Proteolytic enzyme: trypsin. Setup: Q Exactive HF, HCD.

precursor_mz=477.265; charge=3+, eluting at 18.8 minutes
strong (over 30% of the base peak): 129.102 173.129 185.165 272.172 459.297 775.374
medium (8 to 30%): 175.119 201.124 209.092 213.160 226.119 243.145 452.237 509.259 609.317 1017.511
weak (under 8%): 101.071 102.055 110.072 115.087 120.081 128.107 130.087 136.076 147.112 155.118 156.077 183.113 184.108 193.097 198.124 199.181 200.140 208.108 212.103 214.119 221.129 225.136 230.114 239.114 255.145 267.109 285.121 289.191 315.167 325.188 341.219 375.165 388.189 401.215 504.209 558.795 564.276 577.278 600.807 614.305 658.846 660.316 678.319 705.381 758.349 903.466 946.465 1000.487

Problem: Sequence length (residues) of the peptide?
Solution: 12 residues in total.

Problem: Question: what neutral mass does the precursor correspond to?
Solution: First m/z − 1.00728, then × 3: 1428.773 Da.

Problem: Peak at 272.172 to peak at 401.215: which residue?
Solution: For a gap of 129.043, the match is glutamate (E), with residue mass 129.043.

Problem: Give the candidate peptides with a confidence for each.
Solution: LVTVNKPNYEPR
Confidence: 99%

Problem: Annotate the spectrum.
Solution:
102.055	immonium E
136.076	immonium Y
173.129	int VT-28
175.119	y1
183.113	int VT-18
184.108	int PN-28
185.165	a2
201.124	int VT
212.103	int PN
213.160	b2
214.119	int VN
243.145	int NK
255.145	y2-17
272.172	y2
315.167	int TVN
375.165	int PNY
388.189	y6(2+)
401.215	y3
452.237	y7(2+)
504.209	int PNYE
509.259	y8(2+)
558.795	y9(2+)
564.276	y4
600.807	y10-17(2+)
609.317	y10(2+)
658.846	y11(2+)
660.316	y5-18
678.319	y5
758.349	y6-17
775.374	y6
903.466	y7
1000.487	y8-17
1017.511	y8

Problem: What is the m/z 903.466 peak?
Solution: It is y7 at m/z 903.466: the last 7 residues (KPNYEPR), charge 1+.

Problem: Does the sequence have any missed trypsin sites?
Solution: It has none.

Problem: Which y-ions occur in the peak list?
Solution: y1, y2, y3, y4, y5, y6, y7, y8, y9, y10 and y11.